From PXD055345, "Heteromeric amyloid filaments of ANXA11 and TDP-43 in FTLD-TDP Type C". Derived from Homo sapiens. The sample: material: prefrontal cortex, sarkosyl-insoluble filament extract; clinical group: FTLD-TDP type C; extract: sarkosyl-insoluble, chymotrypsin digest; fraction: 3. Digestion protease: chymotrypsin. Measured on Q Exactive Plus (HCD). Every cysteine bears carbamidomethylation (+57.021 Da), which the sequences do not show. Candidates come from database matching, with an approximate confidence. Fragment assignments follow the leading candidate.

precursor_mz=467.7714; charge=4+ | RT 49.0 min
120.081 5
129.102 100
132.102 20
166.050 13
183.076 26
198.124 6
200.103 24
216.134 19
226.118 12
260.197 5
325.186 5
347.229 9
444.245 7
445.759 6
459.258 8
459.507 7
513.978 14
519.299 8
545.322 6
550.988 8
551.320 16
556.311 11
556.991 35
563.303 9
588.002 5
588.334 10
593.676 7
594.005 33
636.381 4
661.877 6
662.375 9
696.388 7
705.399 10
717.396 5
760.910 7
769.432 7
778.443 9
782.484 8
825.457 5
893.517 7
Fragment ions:
m/z 132.102: y1
m/z 183.076: b2-NH3
m/z 200.103: b2
m/z 260.197: y2
m/z 325.186: int(PQV)
m/z 347.229: y3
m/z 444.245: y8^2
m/z 513.978: y14^3
m/z 556.991: y15^3
m/z 563.303: y5
m/z 662.375: y6
Ranked matches:
1) AQEGVIRVKPQVSESKL | 0.99
Modified residues: none
Formula: C81H142N24O26
Monoisotopic mass: 1867.0527 Da
Matched intensity: 31%
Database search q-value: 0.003
Protein: Acyl-coenzyme A thioesterase 8 (ACOT8, O14734)
Residues: 303-319
Precursor neutral mass: 1867.056 Da
Order not shown by the fragments: A1-Q2, G4-K9, P10-Q11, S13-E14